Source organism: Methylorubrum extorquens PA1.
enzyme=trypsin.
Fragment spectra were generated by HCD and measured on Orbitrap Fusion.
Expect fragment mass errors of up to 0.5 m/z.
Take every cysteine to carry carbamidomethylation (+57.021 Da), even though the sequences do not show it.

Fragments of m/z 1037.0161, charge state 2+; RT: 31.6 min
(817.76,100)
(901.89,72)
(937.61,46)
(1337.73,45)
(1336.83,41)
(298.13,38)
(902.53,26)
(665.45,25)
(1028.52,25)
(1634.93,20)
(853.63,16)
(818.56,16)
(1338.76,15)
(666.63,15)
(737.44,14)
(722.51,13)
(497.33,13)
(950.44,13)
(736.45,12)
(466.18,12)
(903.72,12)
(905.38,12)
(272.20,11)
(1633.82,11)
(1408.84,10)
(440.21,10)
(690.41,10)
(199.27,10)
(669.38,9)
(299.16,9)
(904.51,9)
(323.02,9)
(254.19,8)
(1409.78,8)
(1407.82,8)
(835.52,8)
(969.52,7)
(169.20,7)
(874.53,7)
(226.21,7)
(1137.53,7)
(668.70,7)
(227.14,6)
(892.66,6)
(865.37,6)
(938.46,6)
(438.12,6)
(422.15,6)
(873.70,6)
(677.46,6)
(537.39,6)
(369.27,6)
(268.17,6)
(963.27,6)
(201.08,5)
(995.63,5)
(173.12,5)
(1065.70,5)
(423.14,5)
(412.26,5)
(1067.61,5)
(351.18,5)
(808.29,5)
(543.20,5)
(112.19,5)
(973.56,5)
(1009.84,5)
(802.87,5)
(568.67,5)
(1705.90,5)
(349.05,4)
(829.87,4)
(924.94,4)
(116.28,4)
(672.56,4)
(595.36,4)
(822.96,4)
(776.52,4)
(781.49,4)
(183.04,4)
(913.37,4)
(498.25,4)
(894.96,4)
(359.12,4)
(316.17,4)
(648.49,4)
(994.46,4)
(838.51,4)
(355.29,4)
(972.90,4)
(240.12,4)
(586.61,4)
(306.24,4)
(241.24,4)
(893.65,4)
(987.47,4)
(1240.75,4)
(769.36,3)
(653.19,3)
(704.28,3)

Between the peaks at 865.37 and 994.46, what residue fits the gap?
Spacing 129.09 -> glutamate (E), residue mass 129.04.

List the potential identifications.
EAAPAPEAPSSAEEAPAPKPR
ID confidence: 0.99
Other contenders: none

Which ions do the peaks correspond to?
497.33 y4, 665.45 y6, 736.45 y7, 865.37 y8, 994.46 y9, 1065.70 y10, 1336.83 y13, 1407.82 y14, 1633.82 y16, 817.76 y16++, 201.08 b2, 369.27 b4, 440.21 b5, 537.39 b6, 737.44 b8, 1337.73 b14, 1408.84 b15, 183.04 b2-H2O, 351.18 b4-H2O, 422.15 b5-H2O, 173.12 a2, 412.26 a5, 254.19 b3-H2O or y2-H2O, 272.20 b3 or y2, 901.89 y18++ or b19++, 498.25 y4 isotope, 1338.76 b14 isotope, 1409.78 b15 isotope